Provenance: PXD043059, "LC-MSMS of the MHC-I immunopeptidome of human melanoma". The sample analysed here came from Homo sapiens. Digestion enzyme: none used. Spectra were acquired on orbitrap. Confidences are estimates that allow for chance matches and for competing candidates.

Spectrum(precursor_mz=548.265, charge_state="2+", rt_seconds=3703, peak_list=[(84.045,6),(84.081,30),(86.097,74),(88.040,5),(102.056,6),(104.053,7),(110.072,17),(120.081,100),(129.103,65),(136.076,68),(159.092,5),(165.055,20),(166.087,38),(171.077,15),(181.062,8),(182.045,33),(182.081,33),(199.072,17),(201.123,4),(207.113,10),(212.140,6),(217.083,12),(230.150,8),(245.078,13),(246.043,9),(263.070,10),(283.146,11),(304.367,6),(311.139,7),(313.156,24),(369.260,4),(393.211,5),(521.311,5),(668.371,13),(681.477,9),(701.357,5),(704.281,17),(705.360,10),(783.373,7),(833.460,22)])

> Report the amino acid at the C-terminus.
That is phenylalanine (F).

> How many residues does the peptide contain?
8 residues.

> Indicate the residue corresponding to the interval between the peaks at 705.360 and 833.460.
Difference 128.100, in line with lysine (K) (residue mass 128.095).

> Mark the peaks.
166.087  y1
313.156  y2
705.360  y5
833.460  y6
263.070  b2
783.373  b6
199.072  b2-CH4SO
88.040  a1
393.211  int. TKY
521.311  int. KTKY
84.081  Imm-K-NH3
104.053  Imm-M
120.081  Imm-F
136.076  Imm-Y

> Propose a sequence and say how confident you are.
DM(+15.99)KTKYFF
Estimated probability: 0.99

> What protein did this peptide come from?
Signal peptidase complex subunit 3 (SPCS3, P61009), residues 122 to 129.

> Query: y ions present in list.
y1, y2, y5 and y6.